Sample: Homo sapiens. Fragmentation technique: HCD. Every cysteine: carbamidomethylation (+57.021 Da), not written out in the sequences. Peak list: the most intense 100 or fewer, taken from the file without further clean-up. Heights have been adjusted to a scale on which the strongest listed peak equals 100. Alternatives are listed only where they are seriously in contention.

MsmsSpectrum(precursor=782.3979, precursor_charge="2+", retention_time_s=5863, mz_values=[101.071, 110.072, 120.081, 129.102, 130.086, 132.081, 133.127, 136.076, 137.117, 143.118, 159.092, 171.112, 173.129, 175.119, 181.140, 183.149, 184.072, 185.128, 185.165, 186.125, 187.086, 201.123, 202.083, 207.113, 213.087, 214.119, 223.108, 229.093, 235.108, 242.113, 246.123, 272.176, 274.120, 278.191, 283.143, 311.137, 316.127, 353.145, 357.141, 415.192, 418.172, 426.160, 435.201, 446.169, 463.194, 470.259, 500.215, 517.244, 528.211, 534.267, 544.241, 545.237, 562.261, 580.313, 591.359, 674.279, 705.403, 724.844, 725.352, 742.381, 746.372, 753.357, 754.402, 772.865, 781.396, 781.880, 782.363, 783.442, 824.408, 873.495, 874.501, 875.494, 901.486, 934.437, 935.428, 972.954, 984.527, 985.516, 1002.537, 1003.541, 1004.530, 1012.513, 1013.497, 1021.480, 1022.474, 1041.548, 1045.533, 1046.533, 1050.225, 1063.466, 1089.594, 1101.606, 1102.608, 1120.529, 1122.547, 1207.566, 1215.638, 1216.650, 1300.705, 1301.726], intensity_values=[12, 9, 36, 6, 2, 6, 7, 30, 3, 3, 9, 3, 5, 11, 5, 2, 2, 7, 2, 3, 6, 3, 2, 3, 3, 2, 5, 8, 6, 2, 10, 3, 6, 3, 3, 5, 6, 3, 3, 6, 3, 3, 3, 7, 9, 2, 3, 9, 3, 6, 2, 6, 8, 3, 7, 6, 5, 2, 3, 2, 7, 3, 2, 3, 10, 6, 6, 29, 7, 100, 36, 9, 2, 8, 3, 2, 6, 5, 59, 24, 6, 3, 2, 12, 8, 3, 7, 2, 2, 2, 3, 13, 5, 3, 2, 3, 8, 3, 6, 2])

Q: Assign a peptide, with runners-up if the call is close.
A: FSNNVEPANGFLVR - 99%

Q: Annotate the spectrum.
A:
873.495	y8+
1002.537	y9+
120.081	F immonium
874.501	y8+ 13C
1003.541	y9+ 13C
1101.606	y10+
175.119	y1+
463.194	b4+
229.093	int NN
1215.638	y11+
562.261	b5+
446.169	b4-NH3+
591.359	y5+
316.127	int SNN
235.108	b2+
545.237	b5-NH3+
984.527	y9-H2O+
415.192	int SNNV
674.279	b6-NH3+
534.267	a5+
705.403	y6+
985.516	y9-NH3+
1102.608	y10+ 13C
207.113	a2+
1216.650	y11+ 13C
186.125	int NV-CO
435.201	a4+
202.083	int SN
214.119	int NV
184.072	int SN-H2O